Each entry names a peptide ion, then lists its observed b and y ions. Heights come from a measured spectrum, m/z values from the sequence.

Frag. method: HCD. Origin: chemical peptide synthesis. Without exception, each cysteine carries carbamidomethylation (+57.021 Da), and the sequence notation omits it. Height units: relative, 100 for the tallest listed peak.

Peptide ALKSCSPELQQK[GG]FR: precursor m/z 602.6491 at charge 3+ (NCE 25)
x:175.119 | height:12 | annotation:y1
x:185.128 | height:13 | annotation:b2
x:313.223 | height:6 | annotation:b3
x:322.187 | height:31 | annotation:y2
x:400.255 | height:4 | annotation:b4
x:410.725 | height:13 | annotation:y5²⁺
x:437.210 | height:26 | annotation:b8²⁺
x:467.267 | height:20 | annotation:y6²⁺
x:493.752 | height:16 | annotation:b9²⁺
x:557.782 | height:13 | annotation:b10²⁺
x:560.286 | height:8 | annotation:b5
x:564.325 | height:49 | annotation:y3
x:580.315 | height:31 | annotation:y8²⁺
x:621.811 | height:5 | annotation:b11²⁺
x:623.831 | height:12 | annotation:y9²⁺
x:647.318 | height:39 | annotation:b6
x:692.384 | height:100 | annotation:y4
x:742.880 | height:13 | annotation:b12²⁺
x:747.362 | height:22 | annotation:y11²⁺
x:811.409 | height:43 | annotation:y12²⁺
x:816.414 | height:6 | annotation:b13²⁺
x:820.442 | height:73 | annotation:y5
x:873.413 | height:71 | annotation:b8
x:933.526 | height:28 | annotation:y6
x:986.498 | height:28 | annotation:b9
x:1062.569 | height:5 | annotation:y7
x:1114.556 | height:10 | annotation:b10
x:1159.622 | height:9 | annotation:y8

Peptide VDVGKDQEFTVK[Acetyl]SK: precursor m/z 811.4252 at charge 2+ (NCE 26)
x:147.113 | height:3 | annotation:y1
x:215.103 | height:3 | annotation:b2
x:234.145 | height:16 | annotation:y2
x:314.171 | height:1 | annotation:b3
x:371.193 | height:5 | annotation:b4
x:404.250 | height:19 | annotation:y3
x:499.287 | height:5 | annotation:b5
x:503.319 | height:7 | annotation:y4
x:604.366 | height:9 | annotation:y5
x:614.314 | height:9 | annotation:b6
x:626.333 | height:15 | annotation:y10²⁺
x:654.843 | height:25 | annotation:y11²⁺
x:704.378 | height:100 | annotation:y12²⁺
x:742.373 | height:2 | annotation:b7
x:751.435 | height:11 | annotation:y6
x:761.891 | height:17 | annotation:y13²⁺
x:871.416 | height:2 | annotation:b8
x:880.477 | height:8 | annotation:y7
x:1008.536 | height:9 | annotation:y8
x:1018.484 | height:6 | annotation:b9
x:1119.532 | height:2 | annotation:b10
x:1123.563 | height:31 | annotation:y9
x:1218.600 | height:8 | annotation:b11
x:1308.679 | height:9 | annotation:y11
x:1388.706 | height:8 | annotation:b12

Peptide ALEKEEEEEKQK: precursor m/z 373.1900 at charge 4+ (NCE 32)
x:147.113 | height:90 | annotation:y1
x:185.128 | height:52 | annotation:b2
x:202.137 | height:8 | annotation:y3²⁺
x:266.658 | height:20 | annotation:y4²⁺
x:275.171 | height:90 | annotation:y2
x:331.179 | height:8 | annotation:y5²⁺
x:392.863 | height:12 | annotation:y9³⁺
x:395.701 | height:18 | annotation:y6²⁺
x:403.266 | height:100 | annotation:y3
x:460.222 | height:16 | annotation:y7²⁺
x:473.572 | height:20 | annotation:y11³⁺
x:524.743 | height:42 | annotation:y8²⁺
x:532.309 | height:82 | annotation:y4
x:588.791 | height:88 | annotation:y9²⁺
x:608.291 | height:8 | annotation:b10²⁺
x:653.312 | height:38 | annotation:y10²⁺
x:661.352 | height:66 | annotation:y5
x:790.394 | height:58 | annotation:y6
x:919.437 | height:50 | annotation:y7
x:1048.479 | height:62 | annotation:y8

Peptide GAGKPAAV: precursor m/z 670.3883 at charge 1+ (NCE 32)
x:129.066 | height:1 | annotation:b2
x:189.123 | height:6 | annotation:y2
x:260.160 | height:5 | annotation:y3
x:314.182 | height:24 | annotation:b4
x:357.213 | height:100 | annotation:y4
x:411.235 | height:12 | annotation:b5
x:482.272 | height:19 | annotation:b6
x:485.308 | height:6 | annotation:y5
x:542.330 | height:6 | annotation:y6
x:553.309 | height:30 | annotation:b7

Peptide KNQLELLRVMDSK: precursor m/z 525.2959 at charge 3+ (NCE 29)
x:147.113 | height:4 | annotation:y1
x:234.145 | height:56 | annotation:y2
x:481.279 | height:3 | annotation:y8²⁺
x:498.303 | height:1 | annotation:b8²⁺
x:545.800 | height:3 | annotation:y9²⁺
x:547.838 | height:1 | annotation:b9²⁺
x:602.342 | height:4 | annotation:y10²⁺
x:613.358 | height:3 | annotation:b10²⁺
x:666.371 | height:8 | annotation:y11²⁺
x:670.871 | height:100 | annotation:b11²⁺
x:714.387 | height:4 | annotation:b12²⁺
x:723.393 | height:33 | annotation:y12²⁺
x:961.550 | height:1 | annotation:y8
x:1203.677 | height:1 | annotation:y10

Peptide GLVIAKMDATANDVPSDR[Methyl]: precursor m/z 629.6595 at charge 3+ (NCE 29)
x:171.113 | height:11 | annotation:b2
x:189.135 | height:8 | annotation:y1
x:244.627 | height:16 | annotation:y4²⁺
x:270.181 | height:20 | annotation:b3
x:383.265 | height:3 | annotation:b4
x:391.194 | height:2 | annotation:y3
x:454.302 | height:4 | annotation:b5
x:488.246 | height:100 | annotation:y4
x:587.315 | height:18 | annotation:y5
x:650.832 | height:4 | annotation:b13²⁺
x:702.342 | height:12 | annotation:y6
x:717.338 | height:4 | annotation:y13²⁺
x:752.857 | height:6 | annotation:y14²⁺
x:809.399 | height:8 | annotation:y15²⁺
x:816.385 | height:15 | annotation:y7
x:828.465 | height:1 | annotation:b8
x:858.933 | height:2 | annotation:y16²⁺
x:887.422 | height:7 | annotation:y8
x:899.502 | height:6 | annotation:b9
x:988.469 | height:2 | annotation:y9
x:1000.550 | height:5 | annotation:b10
x:1071.587 | height:3 | annotation:b11
x:1300.657 | height:6 | annotation:b13

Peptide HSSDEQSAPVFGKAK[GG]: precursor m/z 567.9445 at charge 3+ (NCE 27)
x:261.156 | height:3 | annotation:y1
x:332.193 | height:5 | annotation:y2
x:332.692 | height:4 | annotation:y5²⁺
x:342.633 | height:7 | annotation:b6²⁺
x:386.149 | height:11 | annotation:b7²⁺
x:421.667 | height:5 | annotation:b8²⁺
x:427.157 | height:5 | annotation:b4
x:430.753 | height:82 | annotation:y7²⁺
x:460.288 | height:4 | annotation:y3
x:466.272 | height:4 | annotation:y8²⁺
x:470.194 | height:2 | annotation:b9²⁺
x:517.309 | height:19 | annotation:y4
x:556.200 | height:13 | annotation:b5
x:664.378 | height:59 | annotation:y5
x:684.258 | height:14 | annotation:b6
x:763.446 | height:16 | annotation:y6
x:771.290 | height:19 | annotation:b7
x:842.328 | height:59 | annotation:b8
x:860.499 | height:100 | annotation:y7
x:1038.449 | height:4 | annotation:b10

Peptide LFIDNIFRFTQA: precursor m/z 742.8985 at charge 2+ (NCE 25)
x:218.114 | height:31 | annotation:y2
x:319.161 | height:13 | annotation:y3
x:374.244 | height:16 | annotation:b3
x:603.314 | height:15 | annotation:b5
x:622.331 | height:21 | annotation:y5
x:634.345 | height:6 | annotation:b10²⁺
x:686.356 | height:19 | annotation:y11²⁺
x:698.375 | height:27 | annotation:b11²⁺
x:716.398 | height:9 | annotation:b6
x:769.399 | height:58 | annotation:y6
x:882.483 | height:24 | annotation:y7
x:996.526 | height:22 | annotation:y8
x:1019.567 | height:7 | annotation:b8
x:1111.553 | height:100 | annotation:y9
x:1267.683 | height:19 | annotation:b10

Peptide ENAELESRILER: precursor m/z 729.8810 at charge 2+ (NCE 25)
x:175.119 | height:96 | annotation:y1
x:244.093 | height:11 | annotation:b2
x:304.162 | height:8 | annotation:y2
x:315.130 | height:7 | annotation:b3
x:387.235 | height:32 | annotation:y6²⁺
x:417.246 | height:7 | annotation:y3
x:444.173 | height:11 | annotation:b4
x:451.756 | height:2 | annotation:y7²⁺
x:508.298 | height:56 | annotation:y8²⁺
x:530.330 | height:11 | annotation:y4
x:557.257 | height:7 | annotation:b5
x:608.338 | height:12 | annotation:y10²⁺
x:642.825 | height:2 | annotation:b11²⁺
x:665.360 | height:100 | annotation:y11²⁺
x:686.299 | height:9 | annotation:b6
x:773.463 | height:21 | annotation:y6
x:929.432 | height:3 | annotation:b8
x:1042.516 | height:3 | annotation:b9
x:1155.600 | height:7 | annotation:b10
x:1284.643 | height:51 | annotation:b11

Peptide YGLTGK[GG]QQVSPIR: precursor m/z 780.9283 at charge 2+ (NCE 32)
x:175.119 | height:21 | annotation:y1
x:221.092 | height:30 | annotation:b2
x:288.203 | height:3 | annotation:y2
x:334.176 | height:16 | annotation:b3
x:385.256 | height:57 | annotation:y3
x:435.224 | height:9 | annotation:b4
x:472.288 | height:93 | annotation:y4
x:492.245 | height:3 | annotation:b5
x:535.309 | height:10 | annotation:y8²⁺
x:563.820 | height:9 | annotation:y9²⁺
x:571.356 | height:38 | annotation:y5
x:614.344 | height:24 | annotation:y10²⁺
x:670.886 | height:5 | annotation:y11²⁺
x:699.415 | height:57 | annotation:y6
x:734.383 | height:14 | annotation:b6
x:827.473 | height:84 | annotation:y7
x:862.442 | height:8 | annotation:b7
x:990.500 | height:4 | annotation:b8
x:1069.611 | height:25 | annotation:y8
x:1089.569 | height:7 | annotation:b9
x:1126.633 | height:100 | annotation:y9
x:1176.601 | height:4 | annotation:b10
x:1227.680 | height:62 | annotation:y10
x:1340.765 | height:5 | annotation:y11
x:1397.786 | height:4 | annotation:y12